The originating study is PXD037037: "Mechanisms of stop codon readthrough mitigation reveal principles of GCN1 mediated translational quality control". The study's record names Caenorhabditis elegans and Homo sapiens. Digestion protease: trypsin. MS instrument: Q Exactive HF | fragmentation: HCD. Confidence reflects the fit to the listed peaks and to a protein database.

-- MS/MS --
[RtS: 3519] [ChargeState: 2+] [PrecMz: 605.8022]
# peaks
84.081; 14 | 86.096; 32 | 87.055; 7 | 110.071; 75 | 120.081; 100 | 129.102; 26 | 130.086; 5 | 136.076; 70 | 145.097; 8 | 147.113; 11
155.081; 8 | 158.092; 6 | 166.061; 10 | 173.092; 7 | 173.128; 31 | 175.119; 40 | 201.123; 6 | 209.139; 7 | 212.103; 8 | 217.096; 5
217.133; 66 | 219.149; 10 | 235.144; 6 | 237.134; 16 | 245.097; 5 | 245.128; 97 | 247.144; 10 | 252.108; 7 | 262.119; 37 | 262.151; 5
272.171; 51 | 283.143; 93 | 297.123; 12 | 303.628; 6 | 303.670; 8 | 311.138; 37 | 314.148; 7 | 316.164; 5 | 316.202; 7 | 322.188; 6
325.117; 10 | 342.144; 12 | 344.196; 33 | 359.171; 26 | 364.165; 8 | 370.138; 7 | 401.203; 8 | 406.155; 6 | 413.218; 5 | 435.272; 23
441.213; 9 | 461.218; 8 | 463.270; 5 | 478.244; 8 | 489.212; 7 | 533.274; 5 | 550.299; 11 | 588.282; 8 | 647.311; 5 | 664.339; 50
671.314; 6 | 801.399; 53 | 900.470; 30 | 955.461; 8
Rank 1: FYVHNDIFR (confident)
Mods: none
Monoisotopic mass: 1209.5931 Da
Precursor mass error: -2.7 ppm
Share of listed intensity explained: 52%
From protein: Ras GTPase-activating protein-binding protein 1 (G3BP1, Q13283)
Residues: 124-132
Species: Homo sapiens
Observed mass: 1209.590 Da
Order not fixed by the main ion series: F1-Y2
What each peak is: immonium L/I 86.096; immonium N 87.055; immonium H 110.071; immonium F 120.081; immonium Y 136.076; y(1)-NH3+ 158.092; y(1)+ 175.119; int VH-CO 209.139; int VH 237.134; int HN 252.108; a(2)+ 283.143; b(2)+ 311.138; y(2)+ 322.188; y(6)++ 401.203; y(3)+ 435.272; y(4)-NH3+ 533.274; y(4)+ 550.299; y(5)-NH3+ 647.311; y(5)+ 664.339; y(6)+ 801.399; y(7)+ 900.470